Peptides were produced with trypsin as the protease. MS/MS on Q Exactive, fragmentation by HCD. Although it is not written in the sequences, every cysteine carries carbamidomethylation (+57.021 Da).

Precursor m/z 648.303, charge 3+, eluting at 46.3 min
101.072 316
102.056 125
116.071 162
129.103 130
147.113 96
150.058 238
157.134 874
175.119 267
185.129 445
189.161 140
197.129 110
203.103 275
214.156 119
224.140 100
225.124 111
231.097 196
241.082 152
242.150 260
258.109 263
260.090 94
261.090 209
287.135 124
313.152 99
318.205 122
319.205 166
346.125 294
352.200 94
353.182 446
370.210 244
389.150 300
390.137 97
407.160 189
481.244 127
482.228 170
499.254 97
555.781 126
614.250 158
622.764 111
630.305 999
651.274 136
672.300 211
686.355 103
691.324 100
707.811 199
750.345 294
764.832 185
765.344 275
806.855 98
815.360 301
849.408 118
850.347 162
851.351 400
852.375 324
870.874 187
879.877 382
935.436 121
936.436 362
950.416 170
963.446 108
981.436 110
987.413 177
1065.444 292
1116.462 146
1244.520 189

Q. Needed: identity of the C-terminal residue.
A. Arginine (R).

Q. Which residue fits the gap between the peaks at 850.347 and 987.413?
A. Gap 137.066: histidine (H), residue mass 137.059.

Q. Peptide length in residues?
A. It has 17 residues.

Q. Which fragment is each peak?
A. y1 +R = 175.119; y7 = 850.347; y8 +H = 987.413; y9 +E = 1116.462; y10 +Q = 1244.520; y10++ = 622.764; y11++ +V = 672.300; y12++ +A = 707.811; y13++ +N = 764.832; y14++ +T = 815.360; y15++ +E = 879.877; y16++ +L = 936.436; b2 +AL = 185.129; y10-NH3++ = 614.250; y14-NH3++ = 806.855; y15-H2O++ = 870.874; a2 = 157.134; TNA internal = 287.135; DET internal = 346.125; immonium Q = 101.072; immonium E = 102.056

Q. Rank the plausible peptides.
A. ALETNAVQEHNDETTDR (high, 90%)

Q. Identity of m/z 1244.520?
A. It is y10 at m/z 1244.520: the last 10 residues (QEHNDETTDR), charge 1+.

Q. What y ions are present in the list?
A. y1, y7, y8, y9, y10, y11, y12, y13, y14, y15 and y16.

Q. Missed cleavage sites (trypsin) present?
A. None present.